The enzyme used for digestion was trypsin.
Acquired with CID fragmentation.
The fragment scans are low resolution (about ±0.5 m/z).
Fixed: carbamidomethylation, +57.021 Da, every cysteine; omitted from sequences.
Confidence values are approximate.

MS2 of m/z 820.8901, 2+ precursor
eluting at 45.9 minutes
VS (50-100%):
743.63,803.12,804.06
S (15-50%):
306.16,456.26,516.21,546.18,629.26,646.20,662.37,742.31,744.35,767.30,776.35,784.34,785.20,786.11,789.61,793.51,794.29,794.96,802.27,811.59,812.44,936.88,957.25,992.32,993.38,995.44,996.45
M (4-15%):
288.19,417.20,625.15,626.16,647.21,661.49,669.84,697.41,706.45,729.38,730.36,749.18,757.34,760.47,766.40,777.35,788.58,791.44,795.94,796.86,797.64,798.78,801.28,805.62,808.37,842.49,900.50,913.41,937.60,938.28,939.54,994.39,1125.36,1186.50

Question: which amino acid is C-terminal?
Arginine, R.

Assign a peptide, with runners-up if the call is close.
(+42.01)-MEASNAGDGHIVEIR
Conf.: 0.99
Other contenders: none

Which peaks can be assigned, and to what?
288.19 (y2); 417.20 (y3); 516.21 (y4); 629.26 (y5); 646.20 (b6); 647.21 (b6 iso1); 669.84 (y13++); 766.40 (y6); 801.28 (b8-NH3); 938.28 (y8); 995.44 (y9); 996.45 (y9 iso1); 1125.36 (b11)

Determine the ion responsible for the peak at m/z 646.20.
At m/z 646.20 the ion is b6, which denotes the first 6 residues (MEASNA), charge 1+.

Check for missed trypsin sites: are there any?
None.

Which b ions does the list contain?
b6 and b11.